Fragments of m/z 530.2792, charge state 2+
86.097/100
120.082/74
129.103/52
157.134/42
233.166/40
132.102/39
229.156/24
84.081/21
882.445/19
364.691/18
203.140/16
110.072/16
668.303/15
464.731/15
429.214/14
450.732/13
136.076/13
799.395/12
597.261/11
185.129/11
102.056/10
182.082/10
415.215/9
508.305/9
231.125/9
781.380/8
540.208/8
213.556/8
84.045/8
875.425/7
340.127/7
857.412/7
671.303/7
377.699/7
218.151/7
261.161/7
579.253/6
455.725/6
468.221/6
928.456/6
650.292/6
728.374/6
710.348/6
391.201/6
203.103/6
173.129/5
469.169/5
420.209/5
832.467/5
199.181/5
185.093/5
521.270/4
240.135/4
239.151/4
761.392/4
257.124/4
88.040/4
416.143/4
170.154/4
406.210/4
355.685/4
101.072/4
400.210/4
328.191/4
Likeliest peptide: FLKHSDEAL (prob. 99%)
Formula: C48H74N12O15
Theoretical neutral mass: 1058.5397 Da
Precursor mass error: +3.9 ppm
Explained intensity: 59%
Bonds covered: 5 of 8
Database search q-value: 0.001
Taxon: Homo sapiens
Identified fragments: imm. L/I at 86.097, imm. F at 120.082, a2 at 233.166, y1 at 132.102, imm. K-17 at 84.081, b6(2+) at 364.691, y2 at 203.140, imm. H at 110.072, b8(2+) at 464.731, b7(2+) at 429.214, y7 at 799.395, y2-18 at 185.129, imm. E at 102.056, b4-18 at 508.305, y7-18 at 781.380, imm. E-18 at 84.045, int. HSD at 340.127, b7 at 857.412, y6 at 671.303, b2 at 261.161, b8-18(2+) at 455.725, int. KHSD at 468.221, b8 at 928.456, b6 at 728.374, y7-18(2+) at 391.201, int. HSDE at 469.169, b7-18(2+) at 420.209, precursor-18(2+) at 521.270, imm. D at 88.040, b6-18(2+) at 355.685

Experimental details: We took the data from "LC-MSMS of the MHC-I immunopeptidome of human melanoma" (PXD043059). Sample origin: Homo sapiens. Recorded for this sample: extract: MHC class I immunoprecipitated peptides. Enzyme: none (no digestion step). Acquired on orbitrap.